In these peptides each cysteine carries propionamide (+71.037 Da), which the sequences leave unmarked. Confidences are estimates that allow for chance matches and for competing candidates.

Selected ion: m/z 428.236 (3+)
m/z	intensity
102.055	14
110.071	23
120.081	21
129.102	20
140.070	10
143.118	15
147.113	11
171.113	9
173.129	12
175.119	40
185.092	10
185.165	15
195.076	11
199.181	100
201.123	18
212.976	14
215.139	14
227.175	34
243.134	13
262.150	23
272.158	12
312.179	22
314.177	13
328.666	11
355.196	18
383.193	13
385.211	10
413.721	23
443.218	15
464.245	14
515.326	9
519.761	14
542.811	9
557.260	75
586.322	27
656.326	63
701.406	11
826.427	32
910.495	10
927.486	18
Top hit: LLETGLVNMHR (99%)
Modified residues: none
Matched intensity: 67%
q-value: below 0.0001
Precursor neutral mass: 1281.686 Da
Order not shown by the fragments: none
Annotation:
  175.119 y1
  312.179 y2
  443.218 y3
  557.260 y4
  656.326 y5
  328.666 y5++
  385.211 y6++
  826.427 y7
  413.721 y7++
  927.486 y8
  464.245 y8++
  227.175 b2
  519.761 y9-H2O++
  199.181 a2
  143.118 int GL-CO
  171.113 int GL
  215.139 int LE-CO
  243.134 int LE
  272.158 int TGL
  102.055 immonium E
  110.071 immonium H

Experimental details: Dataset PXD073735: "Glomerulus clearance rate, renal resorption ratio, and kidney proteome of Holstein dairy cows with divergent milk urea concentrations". Sample from Bos taurus. Recorded for this sample: strain: German Holstein; material: kidney cortex and medulla; medium: total mixed ration, 15% crude protein. The protease here was trypsin. Instrument used: Q Exactive HF.